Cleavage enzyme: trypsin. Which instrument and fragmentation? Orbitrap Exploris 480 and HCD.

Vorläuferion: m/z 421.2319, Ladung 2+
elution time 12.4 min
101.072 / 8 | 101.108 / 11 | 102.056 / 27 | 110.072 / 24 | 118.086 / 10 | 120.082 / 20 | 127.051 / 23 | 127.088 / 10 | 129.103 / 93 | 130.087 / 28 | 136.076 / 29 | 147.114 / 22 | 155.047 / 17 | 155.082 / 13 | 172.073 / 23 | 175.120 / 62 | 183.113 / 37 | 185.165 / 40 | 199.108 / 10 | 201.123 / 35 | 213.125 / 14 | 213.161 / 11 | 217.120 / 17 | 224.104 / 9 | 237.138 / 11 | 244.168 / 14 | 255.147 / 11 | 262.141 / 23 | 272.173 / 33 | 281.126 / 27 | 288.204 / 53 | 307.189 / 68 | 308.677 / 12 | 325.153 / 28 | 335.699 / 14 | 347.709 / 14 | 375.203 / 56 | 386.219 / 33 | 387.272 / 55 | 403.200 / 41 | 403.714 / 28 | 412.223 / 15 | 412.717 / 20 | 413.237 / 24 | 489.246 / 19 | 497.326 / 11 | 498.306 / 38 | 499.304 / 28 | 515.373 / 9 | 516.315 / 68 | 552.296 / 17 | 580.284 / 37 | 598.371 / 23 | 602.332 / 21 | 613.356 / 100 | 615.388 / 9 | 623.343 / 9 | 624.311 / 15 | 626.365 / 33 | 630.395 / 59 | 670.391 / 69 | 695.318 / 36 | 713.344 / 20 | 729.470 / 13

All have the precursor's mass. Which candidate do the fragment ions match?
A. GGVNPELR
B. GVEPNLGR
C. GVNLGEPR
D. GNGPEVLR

Candidate D, GNGPEVLR. Series b and y, matched ions: 2 for A, 1 for B, 2 for C and 8 for D.

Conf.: 99%
Peak labels: {"670.391": "y6", "516.315": "y4", "307.189": "y5^2+", "175.120": "y1", "387.272": "y3", "288.204": "y2", "498.306": "y4-H2O", "102.056": "immonium E", "172.073": "b2", "412.717": "prec-NH3^2+", "155.047": "b2-NH3", "412.223": "prec-H2O^2+", "335.699": "y6^2+"}